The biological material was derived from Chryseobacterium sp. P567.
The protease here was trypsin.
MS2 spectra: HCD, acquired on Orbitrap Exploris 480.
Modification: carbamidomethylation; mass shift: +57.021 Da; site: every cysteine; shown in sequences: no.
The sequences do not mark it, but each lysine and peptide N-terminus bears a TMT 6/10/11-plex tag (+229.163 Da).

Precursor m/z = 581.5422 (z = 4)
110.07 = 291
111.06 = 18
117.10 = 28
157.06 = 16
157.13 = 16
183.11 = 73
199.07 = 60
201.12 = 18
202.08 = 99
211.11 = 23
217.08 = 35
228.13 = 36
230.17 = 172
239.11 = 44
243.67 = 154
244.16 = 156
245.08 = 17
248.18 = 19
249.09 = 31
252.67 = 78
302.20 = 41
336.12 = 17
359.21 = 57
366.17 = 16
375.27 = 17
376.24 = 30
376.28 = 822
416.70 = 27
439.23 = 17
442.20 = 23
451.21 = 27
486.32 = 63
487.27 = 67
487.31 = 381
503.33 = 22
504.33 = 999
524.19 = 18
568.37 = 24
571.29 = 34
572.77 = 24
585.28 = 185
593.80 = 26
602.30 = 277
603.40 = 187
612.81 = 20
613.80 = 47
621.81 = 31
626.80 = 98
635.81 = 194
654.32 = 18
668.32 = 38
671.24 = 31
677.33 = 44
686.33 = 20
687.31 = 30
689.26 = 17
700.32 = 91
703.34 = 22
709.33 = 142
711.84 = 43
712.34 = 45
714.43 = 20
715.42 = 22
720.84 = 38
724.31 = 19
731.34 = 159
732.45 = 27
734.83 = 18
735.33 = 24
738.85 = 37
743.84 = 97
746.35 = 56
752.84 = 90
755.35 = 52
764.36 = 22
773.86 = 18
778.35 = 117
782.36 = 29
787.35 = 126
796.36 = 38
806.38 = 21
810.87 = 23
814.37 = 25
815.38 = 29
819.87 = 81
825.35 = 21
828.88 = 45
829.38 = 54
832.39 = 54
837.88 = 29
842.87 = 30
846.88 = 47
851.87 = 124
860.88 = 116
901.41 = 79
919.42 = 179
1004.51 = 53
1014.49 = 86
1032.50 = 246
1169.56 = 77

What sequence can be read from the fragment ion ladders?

Charge 4+ and m/z 581.5422 put the neutral mass of the precursor at 2322.140 Da.

y ions in order from the C-terminus, measured from water plus a proton (19.018):
y1 376.28: +357.26 = K(+229.16)
y2 504.33: +128.05 = Q
y3 603.40: +99.07 = V
y4 732.45: +129.05 = E
Subtract the last y ion from the whole peptide (MH+): 1590.70 = a gap (residues unknown)

Start at 1.007 (a proton) and follow the b series from the N-terminus:
b1 359.21: +358.20 = E with the terminal +229.16
b2 487.27: +128.06 = Q
b3 602.30: +115.03 = D
b4 731.34: +129.04 = E
b5 832.39: +101.05 = T
b6 919.42: +87.03 = S
b7 1032.50: +113.08 = L/I
b8 1169.56: +137.06 = H

Given the precursor mass, the b ion at 1169.56 and the y ion at 732.45 break bonds that are 422.14 apart: a gap (residues unknown)

Partial sequence: EQDETSLH[422.14 Da]EVQK. Read L as L or I.

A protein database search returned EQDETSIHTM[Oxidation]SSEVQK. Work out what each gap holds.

422.14 Da is TM[Oxidation]SS, whose residues add up to 422.147.
The whole peptide comes to 2322.142 Da, against 2322.140 measured.

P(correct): 0.99
What each peak is:
- Imm-H, 110.07
- internal SI-H2O, 183.11
- internal SE-H2O, 199.07
- internal SI, 201.12
- internal SE, 217.08
- internal VQ, 228.13
- cleaved tag, 230.17
- internal HT, 239.11
- y2-NH3^2, 244.16
- internal DE, 245.08
- internal TM[Oxidation], 249.09
- y2^2, 252.67
- y3^2, 302.20
- internal TM[Oxidation]S, 336.12
- b1, 359.21
- y1, 376.28
- internal TSIH, 439.23
- y2-H2O, 486.32
- b2, 487.27
- y2-NH3, 487.31
- y2, 504.33
- b8^2, 585.28
- b3, 602.30
- y3, 603.40
- b9-H2O^2, 626.80
- b9^2, 635.81
- b10-H2O^2, 700.32
- a4, 703.34
- b10^2, 709.33
- y4-H2O, 714.43
- y4-NH3, 715.42
- b4, 731.34
- y4, 732.45
- b11-H2O^2, 743.84
- b11^2, 752.84
- b12-H2O^2, 787.35
- b12^2, 796.36
- b5-H2O, 814.37
- b5, 832.39
- b13-H2O^2, 851.87
- b13^2, 860.88
- b6-H2O, 901.41
- b6, 919.42
- a7, 1004.51
- b7-H2O, 1014.49
- b7, 1032.50
- b8, 1169.56